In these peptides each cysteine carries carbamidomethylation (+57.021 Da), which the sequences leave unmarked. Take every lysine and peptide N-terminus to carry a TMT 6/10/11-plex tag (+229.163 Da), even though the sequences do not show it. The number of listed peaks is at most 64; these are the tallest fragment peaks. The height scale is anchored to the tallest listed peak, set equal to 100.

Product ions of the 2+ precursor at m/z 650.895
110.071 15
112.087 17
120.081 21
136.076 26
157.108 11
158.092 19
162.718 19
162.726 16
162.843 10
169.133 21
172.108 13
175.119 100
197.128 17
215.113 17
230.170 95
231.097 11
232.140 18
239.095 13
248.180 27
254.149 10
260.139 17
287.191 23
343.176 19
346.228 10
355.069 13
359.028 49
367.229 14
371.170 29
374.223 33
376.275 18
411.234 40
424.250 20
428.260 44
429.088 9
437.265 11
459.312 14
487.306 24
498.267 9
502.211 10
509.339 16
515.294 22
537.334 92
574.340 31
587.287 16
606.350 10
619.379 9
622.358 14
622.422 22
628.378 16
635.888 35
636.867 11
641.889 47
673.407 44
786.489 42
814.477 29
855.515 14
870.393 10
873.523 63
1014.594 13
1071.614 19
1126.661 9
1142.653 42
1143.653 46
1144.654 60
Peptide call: GSISVLSPVGR
Estimated probability: 0.99
PTMs: only the fixed ones | Chemical formula: C54[13C]4H102N15[15N]O17 | Theoretical neutral mass: 1299.7713 Da | Share of listed intensity explained: 52% | Bonds covered: 9 of 10 | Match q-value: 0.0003
Peaks accounted for: 175.12 [y1], 232.14 [y2], 428.26 [y4], 515.29 [y5], 628.38 [y6], 814.48 [y8], 1014.59 [y10], 287.19 [b1], 374.22 [b2], 487.31 [b3], 574.34 [b4], 673.41 [b5], 786.49 [b6], 873.52 [b7], 1126.66 [b10], 157.11 [y1-18], 158.09 [y1-17], 215.11 [y2-17], 411.23 [y4-17], 498.27 [y5-17], 855.52 [b7-18], 346.23 [a2], 459.31 [a3], 641.89 [p-18^2], 169.13 [internal PV-28], 197.13 [internal PV], 254.15 [internal PVG], 112.09 [immonium R-17], 230.17 [intact tag]

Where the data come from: Material from Oceanidesulfovibrio marinus was analysed. Sample details: run type: fraction series; strain: CS1; material: cells. Proteolytic enzyme: trypsin. Instrument = Q Exactive Plus; fragmentation = HCD.